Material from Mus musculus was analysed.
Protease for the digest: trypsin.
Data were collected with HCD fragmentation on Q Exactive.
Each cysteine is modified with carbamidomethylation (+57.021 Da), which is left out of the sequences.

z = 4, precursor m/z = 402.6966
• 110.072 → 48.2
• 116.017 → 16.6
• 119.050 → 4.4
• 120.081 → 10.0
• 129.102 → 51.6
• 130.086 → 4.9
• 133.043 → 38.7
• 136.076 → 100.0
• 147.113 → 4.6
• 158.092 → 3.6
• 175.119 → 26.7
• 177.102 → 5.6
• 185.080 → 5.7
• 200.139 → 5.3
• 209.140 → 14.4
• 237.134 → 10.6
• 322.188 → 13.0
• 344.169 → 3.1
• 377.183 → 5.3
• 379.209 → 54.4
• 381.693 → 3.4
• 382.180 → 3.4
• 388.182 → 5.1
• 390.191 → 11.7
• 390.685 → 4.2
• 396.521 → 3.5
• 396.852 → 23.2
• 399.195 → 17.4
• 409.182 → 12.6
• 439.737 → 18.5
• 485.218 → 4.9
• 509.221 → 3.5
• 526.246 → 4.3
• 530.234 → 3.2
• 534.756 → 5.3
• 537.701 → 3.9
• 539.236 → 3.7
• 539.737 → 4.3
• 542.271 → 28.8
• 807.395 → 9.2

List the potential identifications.
AKYKDSNVCYGFR (prob. 99%)

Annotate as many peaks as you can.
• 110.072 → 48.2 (none)
• 116.017 → 16.6 (none)
• 119.050 → 4.4 (none)
• 120.081 → 10.0 (F immonium)
• 129.102 → 51.6 (none)
• 130.086 → 4.9 (none)
• 133.043 → 38.7 (C(cam) immonium)
• 136.076 → 100.0 (Y immonium)
• 147.113 → 4.6 (none)
• 158.092 → 3.6 (y1-NH3)
• 175.119 → 26.7 (y1)
• 177.102 → 5.6 (none)
• 185.080 → 5.7 (none)
• 200.139 → 5.3 (b2)
• 209.140 → 14.4 (none)
• 237.134 → 10.6 (none)
• 322.188 → 13.0 (y2)
• 344.169 → 3.1 (none)
• 377.183 → 5.3 (none)
• 379.209 → 54.4 (y3)
• 381.693 → 3.4 (none)
• 382.180 → 3.4 (none)
• 388.182 → 5.1 (none)
• 390.191 → 11.7 (none)
• 390.685 → 4.2 (none)
• 396.521 → 3.5 (none)
• 396.852 → 23.2 (none)
• 399.195 → 17.4 (none)
• 409.182 → 12.6 (none)
• 439.737 → 18.5 (none)
• 485.218 → 4.9 (none)
• 509.221 → 3.5 (none)
• 526.246 → 4.3 (none)
• 530.234 → 3.2 (none)
• 534.756 → 5.3 (none)
• 537.701 → 3.9 (none)
• 539.236 → 3.7 (none)
• 539.737 → 4.3 (none)
• 542.271 → 28.8 (y4)
• 807.395 → 9.2 (b7)

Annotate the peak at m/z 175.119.
The peak at m/z 175.119 is y1: the last residue (R), charge 1+.

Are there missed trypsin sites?
Yes, 2; the enzyme did not cut after K2 and K4.

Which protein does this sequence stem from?
Alpha-2-macroglobulin-P (A2m, Q6GQT1), residues 429 to 441.